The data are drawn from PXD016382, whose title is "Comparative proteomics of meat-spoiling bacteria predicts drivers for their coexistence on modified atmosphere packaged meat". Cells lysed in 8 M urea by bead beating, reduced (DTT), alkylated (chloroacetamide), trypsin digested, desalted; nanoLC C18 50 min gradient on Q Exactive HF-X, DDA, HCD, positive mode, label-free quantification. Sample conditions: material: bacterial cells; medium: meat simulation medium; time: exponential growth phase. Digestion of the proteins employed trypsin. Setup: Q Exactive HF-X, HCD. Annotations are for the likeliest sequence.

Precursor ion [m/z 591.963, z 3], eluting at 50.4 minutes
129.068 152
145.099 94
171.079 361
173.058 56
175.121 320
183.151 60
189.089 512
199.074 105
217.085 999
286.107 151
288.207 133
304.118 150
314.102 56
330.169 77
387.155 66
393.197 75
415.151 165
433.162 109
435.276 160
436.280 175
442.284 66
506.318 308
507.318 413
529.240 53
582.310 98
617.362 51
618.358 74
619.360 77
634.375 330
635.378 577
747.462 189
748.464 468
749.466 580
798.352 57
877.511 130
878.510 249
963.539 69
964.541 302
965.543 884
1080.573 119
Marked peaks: y1 +R 175.12 | y3 +AM(+15.99) 393.20 | y5 +IL 619.36 | b7 798.35
Assignment: APAHEEYIDEILAM(+15.99)R
Reliability: probable, 90%
Modified residues: oxidation on M14
Formula: C77H120N20O26S
Monoisotopic mass: 1772.8403 Da
Explained intensity: 6%
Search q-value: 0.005
Neutral mass: 1772.867 Da
Residues the ladder does not order: A1-Y7, I8-E10, A13-M14